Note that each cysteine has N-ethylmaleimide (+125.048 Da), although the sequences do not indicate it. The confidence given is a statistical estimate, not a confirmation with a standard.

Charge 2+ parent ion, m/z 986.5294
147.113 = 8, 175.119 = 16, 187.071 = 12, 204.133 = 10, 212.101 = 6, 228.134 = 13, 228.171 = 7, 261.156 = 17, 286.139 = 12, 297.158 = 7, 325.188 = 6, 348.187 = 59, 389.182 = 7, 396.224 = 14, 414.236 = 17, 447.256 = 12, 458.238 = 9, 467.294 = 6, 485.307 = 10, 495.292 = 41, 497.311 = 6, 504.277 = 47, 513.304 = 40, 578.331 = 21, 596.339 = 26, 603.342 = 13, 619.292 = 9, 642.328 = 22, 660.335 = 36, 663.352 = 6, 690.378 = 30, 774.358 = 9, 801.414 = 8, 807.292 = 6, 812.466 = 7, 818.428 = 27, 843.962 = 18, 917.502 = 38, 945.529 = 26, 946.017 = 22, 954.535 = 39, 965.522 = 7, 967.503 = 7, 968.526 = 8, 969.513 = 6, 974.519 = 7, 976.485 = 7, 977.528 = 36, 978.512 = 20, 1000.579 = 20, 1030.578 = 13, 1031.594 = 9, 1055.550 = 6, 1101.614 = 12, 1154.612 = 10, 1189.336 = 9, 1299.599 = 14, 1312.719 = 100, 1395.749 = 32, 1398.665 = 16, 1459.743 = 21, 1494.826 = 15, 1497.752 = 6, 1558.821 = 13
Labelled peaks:
147.113,y(1) +K
204.133,y(2) +G
261.156,y(3) +G
348.187,y(4) +S
447.256,y(5) +V
504.277,y(6) +G
603.342,y(7) +V
690.378,y(8) +S
818.428,y(9) +Q
917.502,y(10) +V
1030.578,y(11) +I
1101.614,y(12) +A
1312.719,y(14) +PN
1459.743,y(15) +M[+15.9949]
1558.821,y(16) +V
843.962,y(17)++ +K
187.071,b(2) +EG
286.139,b(3) +V
414.236,b(4) +K
513.304,b(5) +V
660.335,b(6) +M[+15.9949]
1055.550,b(10)
1154.612,b(11) +V
801.414,y(9)-NH3
1395.749,y(15)-CH4SO
1494.826,y(16)-CH4SO
396.224,b(4)-H2O
495.292,b(5)-H2O
596.339,b(6)-CH4SO
642.328,b(6)-H2O
485.307,a(5)
954.535,p-CH4SO++
977.528,p-H2O++
212.101,int. PN
228.134,int. VQ
228.171,int. VK
Match: EGVKVM[+15.9949]PNAIVQSVGVSGGK
Conf.: 99%
Error: -0.8 ppm; Intensity explained: 74%; Backbone bonds with an ion: 17 of 19; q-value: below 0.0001

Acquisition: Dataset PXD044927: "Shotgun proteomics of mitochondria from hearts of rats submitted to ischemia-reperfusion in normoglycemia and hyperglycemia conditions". Sample: Rattus norvegicus. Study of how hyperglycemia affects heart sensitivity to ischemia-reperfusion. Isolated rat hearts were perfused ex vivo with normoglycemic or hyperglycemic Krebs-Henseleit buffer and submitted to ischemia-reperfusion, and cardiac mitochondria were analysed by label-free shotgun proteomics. Recorded for this sample: material: cardiac mitochondria; treatment: ex vivo ischemia-reperfusion; medium: hyperglycemic Krebs-Henseleit buffer. Enzyme used for proteolysis: trypsin. The peptides were measured on Q Exactive HF.